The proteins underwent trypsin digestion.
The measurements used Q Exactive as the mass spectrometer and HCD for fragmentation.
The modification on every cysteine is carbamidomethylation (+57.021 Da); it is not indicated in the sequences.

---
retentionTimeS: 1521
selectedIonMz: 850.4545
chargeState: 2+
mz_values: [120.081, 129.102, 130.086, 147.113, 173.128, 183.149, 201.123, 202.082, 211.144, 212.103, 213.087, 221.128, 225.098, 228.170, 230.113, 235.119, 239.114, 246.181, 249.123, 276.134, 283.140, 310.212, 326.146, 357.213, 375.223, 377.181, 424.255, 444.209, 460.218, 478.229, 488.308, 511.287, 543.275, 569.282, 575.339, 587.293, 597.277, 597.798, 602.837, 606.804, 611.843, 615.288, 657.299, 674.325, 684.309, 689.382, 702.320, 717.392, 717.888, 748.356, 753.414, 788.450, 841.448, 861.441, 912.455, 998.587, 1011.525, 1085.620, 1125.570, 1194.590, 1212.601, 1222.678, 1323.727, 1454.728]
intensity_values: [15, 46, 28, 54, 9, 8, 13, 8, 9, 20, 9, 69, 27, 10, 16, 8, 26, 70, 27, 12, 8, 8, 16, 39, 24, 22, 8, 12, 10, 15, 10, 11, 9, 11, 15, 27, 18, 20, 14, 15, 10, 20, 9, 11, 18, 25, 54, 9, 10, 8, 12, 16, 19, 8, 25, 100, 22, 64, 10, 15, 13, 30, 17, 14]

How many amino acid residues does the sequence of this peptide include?
Residue count: 15.

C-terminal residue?
The residue is lysine (K).

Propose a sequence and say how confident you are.
TFQTHSPIVNSIEVK
Assignment confidence: 0.99
Close rivals: n/a

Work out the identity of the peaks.
imm F (120.081), y1-18 (129.102), y1-17 (130.086), y1 (147.113), internal-SI-28 (173.128), internal-PI-28 (183.149), internal-SI (201.123), internal-NS (202.082), internal-PI (211.144), internal-QT-18 (212.103), a2 (221.128), internal-HS (225.098), y2-18 (228.170), internal-QT (230.113), internal-TH (239.114), y2 (246.181), b2 (249.123), internal-FQ (276.134), internal-PIV (310.212), internal-THS (326.146), y3-18 (357.213), y3 (375.223), b3 (377.181), internal-PIVN (424.255), internal-NSIE (444.209), b4-18 (460.218), b4 (478.229), y4 (488.308), internal-PIVNS (511.287), y5 (575.339), a5 (587.293), b5-18 (597.277), b11-18^2 (597.798), y11-18^2 (602.837), b11^2 (606.804), y11^2 (611.843), b5 (615.288), a6 (674.325), b6-18 (684.309), y6 (689.382), b6 (702.320), y13-18^2 (717.392), y13-17^2 (717.888), y7 (788.450), precursor-18^2 (841.448), b8 (912.455), y9 (998.587), b9 (1011.525), y10 (1085.620), b10 (1125.570), b11-18 (1194.590), b11 (1212.601), y11 (1222.678), y12 (1323.727), b13 (1454.728)

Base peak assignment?
The ion y9 accounts for m/z 998.587: the last 9 residues (PIVNSIEVK), charge 1+.

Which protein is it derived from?
Large ribosomal subunit protein bL19 (rplS, B6EGC2), residues 73 to 87.

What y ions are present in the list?
y1, y2, y3, y4, y5, y6, y7, y9, y10, y11 and y12.

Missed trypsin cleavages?
There are none.